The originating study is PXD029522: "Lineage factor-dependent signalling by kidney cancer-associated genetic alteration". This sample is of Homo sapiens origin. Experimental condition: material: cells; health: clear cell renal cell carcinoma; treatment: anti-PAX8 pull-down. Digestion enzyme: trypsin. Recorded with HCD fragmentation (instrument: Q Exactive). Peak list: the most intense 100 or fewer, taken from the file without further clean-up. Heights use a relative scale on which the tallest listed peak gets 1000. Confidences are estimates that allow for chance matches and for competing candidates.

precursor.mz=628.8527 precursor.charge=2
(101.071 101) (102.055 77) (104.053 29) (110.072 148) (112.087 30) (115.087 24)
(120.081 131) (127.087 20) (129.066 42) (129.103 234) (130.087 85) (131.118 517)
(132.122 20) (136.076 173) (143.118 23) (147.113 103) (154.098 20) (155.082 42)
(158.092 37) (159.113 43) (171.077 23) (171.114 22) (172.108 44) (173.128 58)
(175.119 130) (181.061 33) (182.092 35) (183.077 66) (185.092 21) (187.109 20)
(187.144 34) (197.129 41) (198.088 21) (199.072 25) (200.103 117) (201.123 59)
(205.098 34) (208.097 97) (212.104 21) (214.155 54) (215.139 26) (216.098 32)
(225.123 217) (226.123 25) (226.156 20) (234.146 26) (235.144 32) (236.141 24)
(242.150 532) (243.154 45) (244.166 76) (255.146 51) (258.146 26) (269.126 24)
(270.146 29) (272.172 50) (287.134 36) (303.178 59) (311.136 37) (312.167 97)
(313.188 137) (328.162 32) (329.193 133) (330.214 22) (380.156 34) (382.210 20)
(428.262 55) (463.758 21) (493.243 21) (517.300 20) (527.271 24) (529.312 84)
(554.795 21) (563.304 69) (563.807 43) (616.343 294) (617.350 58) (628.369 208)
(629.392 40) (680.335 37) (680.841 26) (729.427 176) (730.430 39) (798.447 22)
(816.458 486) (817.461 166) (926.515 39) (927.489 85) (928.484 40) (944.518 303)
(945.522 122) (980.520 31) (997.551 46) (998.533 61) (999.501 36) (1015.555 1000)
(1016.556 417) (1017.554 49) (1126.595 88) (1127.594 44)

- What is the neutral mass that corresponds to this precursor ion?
  1255.691 Da [(m/z − 1.00728) × 2].

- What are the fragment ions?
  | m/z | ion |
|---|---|
| 175.119 | y1 |
| 272.172 | y2 |
| 329.193 | y3 |
| 428.262 | y4 |
| 529.312 | y5 |
| 616.343 | y6 |
| 729.427 | y7 |
| 816.458 | y8 |
| 944.518 | y9 |
| 1015.555 | y10 |
| 242.150 | b2 |
| 313.188 | b3 |
| 158.092 | y1-NH3 |
| 255.146 | y2-NH3 |
| 312.167 | y3-NH3 |
| 798.447 | y8-H2O |
| 926.515 | y9-H2O |
| 927.489 | y9-NH3 |
| 463.758 | y9-H2O(2+) |
| 997.551 | y10-H2O |
| 998.533 | y10-NH3 |
| 1126.595 | y11-NH3 |
| 563.304 | y11-H2O(2+) |
| 225.123 | b2-NH3 |
| 214.155 | a2 |
| 127.087 | int(GP-CO) |
| 155.082 | int(GP) |
| 172.108 | int(QA-CO) |
| 173.128 | int(SL-CO) |
| 198.088 | int(QS-H2O) |
| 200.103 | int(QA) |
| 201.123 | int(SL) |
| 216.098 | int(QS) |
| 258.146 | int(TVG) |
| 269.126 | int(AQS-H2O) |
| 287.134 | int(AQS) |
| 328.162 | int(QAQ) |
| 101.071 | Q immonium |
| 112.087 | R-NH3 immonium |
| 243.154 | b2 M+1 |
| 563.807 | y11-H2O(2+) M+1 |
| 617.350 | y6 M+1 |
| 730.430 | y7 M+1 |
| 817.461 | y8 M+1 |
| 928.484 | y9-NH3 M+1 |
| 945.522 | y9 M+1 |
| 1016.556 | y10 M+1 |
| 1017.554 | y10 M+2 |
| 1127.594 | y11-NH3 M+1 |

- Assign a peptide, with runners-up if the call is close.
  LQAQSLSTVGPR
Reliability: secure

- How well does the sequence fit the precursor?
  Against the calculated m/z of 628.8515, the error is +1.9 ppm.

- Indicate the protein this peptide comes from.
  U4/U6.U5 tri-snRNP-associated protein 1 (SART1, O43290), residues 374 to 385.